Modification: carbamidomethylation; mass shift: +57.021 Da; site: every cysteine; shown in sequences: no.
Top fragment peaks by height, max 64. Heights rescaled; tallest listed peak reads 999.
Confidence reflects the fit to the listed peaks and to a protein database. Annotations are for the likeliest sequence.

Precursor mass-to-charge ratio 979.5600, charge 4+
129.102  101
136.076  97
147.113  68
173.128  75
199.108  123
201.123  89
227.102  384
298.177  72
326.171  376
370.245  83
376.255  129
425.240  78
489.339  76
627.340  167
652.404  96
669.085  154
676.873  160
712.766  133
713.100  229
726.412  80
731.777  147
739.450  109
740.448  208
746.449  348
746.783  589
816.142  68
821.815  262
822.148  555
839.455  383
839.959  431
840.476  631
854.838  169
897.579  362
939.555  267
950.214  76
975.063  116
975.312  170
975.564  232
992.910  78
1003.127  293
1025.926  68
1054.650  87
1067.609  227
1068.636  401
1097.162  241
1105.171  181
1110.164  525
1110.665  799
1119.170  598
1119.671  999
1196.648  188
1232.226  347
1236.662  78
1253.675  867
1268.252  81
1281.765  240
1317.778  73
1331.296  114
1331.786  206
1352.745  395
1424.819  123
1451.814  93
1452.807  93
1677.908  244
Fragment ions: {"y1 +K": 147.113, "y3 +TK": 376.255, "y4 +L": 489.339, "y5 +Y": 652.404, "y7 +TS": 840.476, "y8 +V": 939.555, "y9 +Q": 1067.609, "y10 +E": 1196.648, "y11 +G": 1253.675, "y11^2": 627.340, "y12 +V": 1352.745, "y12^2": 676.873, "y13 +V": 1451.814, "y13^2": 726.412, "y15 +PE": 1677.908, "y15^2": 839.455, "b2 +TV": 201.123, "b16^2": 897.579, "b18^2 +PN": 1003.127, "b18^3": 669.085, "b19^2 +M": 1068.636, "b19^3": 712.766, "b20^2 +T": 1119.170, "b20^3": 746.449, "b22^2 +PE": 1232.226, "b22^3": 821.815, "b23^2 +V": 1281.765, "b23^3": 854.838, "b24^2 +V": 1331.296, "y1-18": 129.102, "b20-18^2": 1110.164, "b20-17^2": 1110.665, "a2": 173.128, "prec-17^4": 975.063, "internal TP": 199.108, "internal PE": 227.102, "internal PEV": 326.171, "internal PEVV": 425.240, "imm(Y)": 136.076, "b19^3 M+1": 713.100, "b20^3 M+1": 746.783, "b22^3 M+1": 822.148, "y15^2 M+1": 839.959, "prec-17^4 M+1": 975.312, "prec-17^4 M+2": 975.564, "b20^2 M+1": 1119.671, "b24^2 M+1": 1331.786, "y13 M+1": 1452.807}
Peptide matches:
1. TVIPRKVVGKFSIRLVPNMTPEVVGEQVTSYLTKK with an M+1 precursor	85%
Calculated monoisotopic mass: 3913.2227 Da | Intensity explained: 89% | Bonds covered: 16 of 34 | Source protein: Cytosolic non-specific dipeptidase (CNDP2, Q96KP4) | Location: 330-364 | Species: Homo sapiens | Neutral mass: 3914.211 Da (M+1 peak) | Order not shown by the fragments: T1-V2, I3-V16, P17-N18, P21-E22, T29-S30, T33-K34

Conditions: The sample was taken from Homo sapiens. Protease used: trypsin. For these spectra the fragmentation method was HCD.